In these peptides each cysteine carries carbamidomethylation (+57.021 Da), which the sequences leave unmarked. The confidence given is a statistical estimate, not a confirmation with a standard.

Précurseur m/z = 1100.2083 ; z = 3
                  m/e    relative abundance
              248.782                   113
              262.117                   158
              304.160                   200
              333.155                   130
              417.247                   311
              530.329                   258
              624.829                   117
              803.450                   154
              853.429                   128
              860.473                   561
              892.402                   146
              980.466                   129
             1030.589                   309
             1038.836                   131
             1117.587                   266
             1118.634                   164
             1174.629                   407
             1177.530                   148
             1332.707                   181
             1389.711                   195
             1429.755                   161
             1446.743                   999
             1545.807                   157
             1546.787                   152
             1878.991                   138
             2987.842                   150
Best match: LADNCTGLQGFLMFNAVGGGTGSGLGCLLLER [0.90]
Mods: only the fixed ones
Elemental formula: C141H228N40O45S3
Monoisotopic mass: 3297.5944 Da
Mass error: +2.6 ppm
Share of listed intensity explained: 77%
Bond coverage: 14 of 31
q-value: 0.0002
Protein: Tubulin alpha chain (P10873)
Protein positions: 125-156
Organism: Toxoplasma gondii
Matched peaks:
* 304.160 = y(2)
* 417.247 = y(3)
* 530.329 = y(4)
* 803.450 = y(6)
* 860.473 = y(7)
* 1030.589 = y(9)
* 1117.587 = y(10)
* 1174.629 = y(11)
* 1332.707 = y(13)
* 1389.711 = y(14)
* 1446.743 = y(15)
* 1545.807 = y(16)
* 1038.836 = y(30)+++
* 1177.530 = b(11)
* 262.117 = int(FN)
* 333.155 = int(QGF)

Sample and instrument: The sample was taken from Toxoplasma gondii RH. Sample details: strain: RH TIR1; material: tachyzoites grown in human foreskin fibroblasts; genotype: VMP1 auxin-inducible degron, HA-tagged; treatment: no auxin (IAA); time: 48 h post-infection; extract: anti-HA immunoprecipitate. The sample was digested using trypsin. Fragmentation by HCD; spectra measured on Q Exactive HF.